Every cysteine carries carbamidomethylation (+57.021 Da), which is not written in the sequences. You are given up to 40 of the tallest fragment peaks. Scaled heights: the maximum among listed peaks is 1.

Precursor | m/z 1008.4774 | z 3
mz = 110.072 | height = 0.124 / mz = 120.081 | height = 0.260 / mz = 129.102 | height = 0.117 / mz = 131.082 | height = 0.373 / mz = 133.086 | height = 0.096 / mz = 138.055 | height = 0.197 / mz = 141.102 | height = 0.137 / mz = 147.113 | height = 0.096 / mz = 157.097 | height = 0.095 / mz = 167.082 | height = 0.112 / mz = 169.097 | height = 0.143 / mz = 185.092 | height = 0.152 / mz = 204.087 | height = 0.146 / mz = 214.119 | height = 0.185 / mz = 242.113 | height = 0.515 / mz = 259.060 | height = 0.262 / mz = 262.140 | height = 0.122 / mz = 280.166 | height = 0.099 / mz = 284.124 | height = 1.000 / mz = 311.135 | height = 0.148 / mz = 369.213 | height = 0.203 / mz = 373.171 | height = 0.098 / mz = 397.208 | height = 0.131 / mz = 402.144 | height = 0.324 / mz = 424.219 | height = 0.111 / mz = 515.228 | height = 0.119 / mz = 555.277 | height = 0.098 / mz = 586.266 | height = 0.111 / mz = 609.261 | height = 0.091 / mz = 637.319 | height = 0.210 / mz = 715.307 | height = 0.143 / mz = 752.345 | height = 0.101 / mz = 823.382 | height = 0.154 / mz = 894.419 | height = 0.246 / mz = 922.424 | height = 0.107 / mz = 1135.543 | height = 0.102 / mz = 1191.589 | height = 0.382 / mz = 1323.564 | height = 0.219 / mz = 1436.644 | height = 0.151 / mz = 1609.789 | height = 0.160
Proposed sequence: [Delta:H(2)C(2)]-SQCLAEIEHDNIPADLPSIAADFVEDK
Confidence: more likely than not
What each peak is:
imm H	110.072
imm F	120.081
y1-18	129.102
int(PA-28)	141.102
y1	147.113
int(PS-28)	157.097
int(PS-18)	167.082
int(PA)	169.097
int(PS)	185.092
a2	214.119
b2	242.113
y2	262.140
int(PAD)	284.124
int(PSIA)	369.213
y3-18	373.171
int(IPAD)	397.208
b3	402.144
b4	515.228
int(PSIAAD)	555.277
b5	586.266
y5	637.319
b6	715.307
y6	752.345
y7	823.382
y8	894.419
y11	1191.589
b11	1323.564
b12	1436.644

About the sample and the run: The sample under study is from Rattus norvegicus. The sample: method: nanoLC-MS/MS, data-dependent acquisition, label-free. Digest: trypsin.